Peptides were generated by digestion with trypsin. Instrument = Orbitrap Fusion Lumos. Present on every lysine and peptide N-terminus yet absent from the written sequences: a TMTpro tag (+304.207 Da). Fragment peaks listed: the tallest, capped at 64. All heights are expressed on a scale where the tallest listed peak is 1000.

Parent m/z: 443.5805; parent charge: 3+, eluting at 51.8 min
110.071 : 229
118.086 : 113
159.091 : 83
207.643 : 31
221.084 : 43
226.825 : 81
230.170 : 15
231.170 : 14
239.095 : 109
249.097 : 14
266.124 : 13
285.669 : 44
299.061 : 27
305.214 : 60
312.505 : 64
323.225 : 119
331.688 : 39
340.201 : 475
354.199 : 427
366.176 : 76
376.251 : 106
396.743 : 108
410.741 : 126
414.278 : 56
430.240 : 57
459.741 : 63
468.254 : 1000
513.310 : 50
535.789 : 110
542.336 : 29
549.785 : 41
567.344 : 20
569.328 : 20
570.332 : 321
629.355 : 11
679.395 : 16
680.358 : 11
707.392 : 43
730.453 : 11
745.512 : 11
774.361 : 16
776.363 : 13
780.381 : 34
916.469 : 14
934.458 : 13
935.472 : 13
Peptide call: HQHIDYLV
Probability correct: 0.98
PTMs: only the fixed ones
Calculated monoisotopic mass: 1327.7209 Da
Precursor error: -0.9 ppm
Share of listed intensity explained: 61%
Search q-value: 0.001
Measured neutral mass: 1327.720 Da
Order not shown by the fragments: H1-Q2
Explained peaks:
mz,ion
118.086,y(1)
231.170,y(2)
570.332,b(2)
285.669,b(2)²⁺
707.392,b(3)
354.199,b(3)²⁺
410.741,b(4)²⁺
468.254,b(5)²⁺
549.785,b(6)²⁺
459.741,b(5)-NH3²⁺
414.278,a(1)
542.336,a(2)
679.395,a(3)
266.124,int. QH
366.176,int. HID
110.071,immonium H
305.214,cleaved tag